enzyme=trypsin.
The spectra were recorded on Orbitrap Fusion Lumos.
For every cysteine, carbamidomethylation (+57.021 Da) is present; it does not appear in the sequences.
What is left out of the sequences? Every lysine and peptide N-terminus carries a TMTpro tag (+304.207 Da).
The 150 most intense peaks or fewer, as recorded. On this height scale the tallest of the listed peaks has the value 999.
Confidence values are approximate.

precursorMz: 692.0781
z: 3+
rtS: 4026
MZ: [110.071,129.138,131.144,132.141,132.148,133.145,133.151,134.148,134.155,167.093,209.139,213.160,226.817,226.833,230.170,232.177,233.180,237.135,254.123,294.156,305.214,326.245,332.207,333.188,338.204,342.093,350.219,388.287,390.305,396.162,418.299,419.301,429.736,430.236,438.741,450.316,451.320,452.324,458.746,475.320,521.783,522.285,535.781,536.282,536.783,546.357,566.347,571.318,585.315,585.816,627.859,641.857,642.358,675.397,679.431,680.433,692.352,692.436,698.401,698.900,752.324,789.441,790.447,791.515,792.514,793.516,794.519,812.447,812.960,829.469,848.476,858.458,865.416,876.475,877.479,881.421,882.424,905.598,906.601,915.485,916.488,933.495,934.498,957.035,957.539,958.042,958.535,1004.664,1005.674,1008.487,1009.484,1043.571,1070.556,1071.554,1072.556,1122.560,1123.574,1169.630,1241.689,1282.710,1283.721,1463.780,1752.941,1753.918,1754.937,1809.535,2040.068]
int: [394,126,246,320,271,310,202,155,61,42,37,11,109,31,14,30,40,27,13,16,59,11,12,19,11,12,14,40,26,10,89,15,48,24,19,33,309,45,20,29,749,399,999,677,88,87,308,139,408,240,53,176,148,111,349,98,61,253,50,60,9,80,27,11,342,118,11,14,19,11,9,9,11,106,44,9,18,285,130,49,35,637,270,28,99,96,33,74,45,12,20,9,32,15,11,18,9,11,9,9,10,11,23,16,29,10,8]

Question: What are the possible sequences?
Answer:
1) IGAENSGHVILLDK, confident, 99%

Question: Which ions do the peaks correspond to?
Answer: 110.071: Imm-H | 129.138: reporter | 131.144: reporter | 132.141: reporter | 132.148: reporter | 133.145: reporter | 133.151: reporter | 134.148: reporter | 134.155: reporter | 209.139: internal-HV-CO | 213.160: internal-VI | 237.135: internal-HV | 294.156: internal-GHV | 305.214: cleaved tag | 326.245: internal-VIL | 350.219: internal-HVI | 390.305: a1 | 396.162: internal-NSGH | 418.299: b1 | 419.301: b1 13C | 451.320: y1 | 452.324: y1 13C | 475.320: b2 | 535.781: b8^2+ | 536.282: b8^2+ 13C | 536.783: b8^2+ 13C2 | 546.357: b3 | 566.347: y2 | 585.315: b9^2+ | 585.816: b9^2+ 13C | 641.857: b10^2+ | 642.358: b10^2+ 13C | 675.397: b4 | 679.431: y3 | 680.433: y3 13C | 698.401: b11^2+ | 698.900: b11^2+ 13C | 789.441: b5 | 790.447: b5 13C | 792.514: y4 | 793.516: y4 13C | 794.519: y4 13C2 | 812.447: b13^2+ | 848.476: a6 | 858.458: b6-H2O | 876.475: b6 | 877.479: b6 13C | 905.598: y5 | 906.601: y5 13C | 915.485: b7-H2O | 916.488: b7-H2O 13C | 933.495: b7 | 934.498: b7 13C | 1004.664: y6 | 1005.674: y6 13C | 1070.556: b8 | 1071.554: b8 13C | 1072.556: b8 13C2 | 1169.630: b9 | 1282.710: b10 | 1283.721: b10 13C

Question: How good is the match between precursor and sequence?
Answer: Error in ppm: +2.2 (calculated m/z 692.0766).